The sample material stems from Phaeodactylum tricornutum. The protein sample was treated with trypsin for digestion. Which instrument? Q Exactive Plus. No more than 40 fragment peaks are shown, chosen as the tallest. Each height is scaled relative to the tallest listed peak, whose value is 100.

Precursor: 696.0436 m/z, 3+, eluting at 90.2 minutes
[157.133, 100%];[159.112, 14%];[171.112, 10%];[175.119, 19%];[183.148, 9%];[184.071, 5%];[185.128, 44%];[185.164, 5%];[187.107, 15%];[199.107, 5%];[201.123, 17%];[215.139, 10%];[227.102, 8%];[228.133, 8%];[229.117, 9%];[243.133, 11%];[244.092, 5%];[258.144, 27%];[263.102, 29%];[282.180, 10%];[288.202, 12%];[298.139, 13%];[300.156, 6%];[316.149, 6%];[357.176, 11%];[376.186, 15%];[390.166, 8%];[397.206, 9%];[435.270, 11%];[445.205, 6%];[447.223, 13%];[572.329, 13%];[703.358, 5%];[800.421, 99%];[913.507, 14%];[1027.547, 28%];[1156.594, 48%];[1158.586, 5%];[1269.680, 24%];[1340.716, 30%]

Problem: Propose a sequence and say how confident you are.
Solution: ALFDLSVAIENLPMHFLR
Match confidence: 0.99

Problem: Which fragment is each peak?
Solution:
  157.133 a2
  800.421 y6
  1156.594 y9
  185.128 b2
  1340.716 y11
  263.102 int. FD
  1027.547 y8
  258.144 int. SVA
  1269.680 y10
  175.119 y1
  201.123 int. LS
  376.186 int. LFD
  187.107 int. SV
  159.112 int. SV-CO
  913.507 y7
  298.139 int. DLS-H2O
  447.223 b4
  572.329 y4
  288.202 y2
  357.176 int. IEN
  243.133 int. IE
  435.270 y3
  215.139 int. IE-CO
  171.112 int. VA
  229.117 int. DL
  228.133 int. NL
  316.149 int. DLS
  244.092 int. EN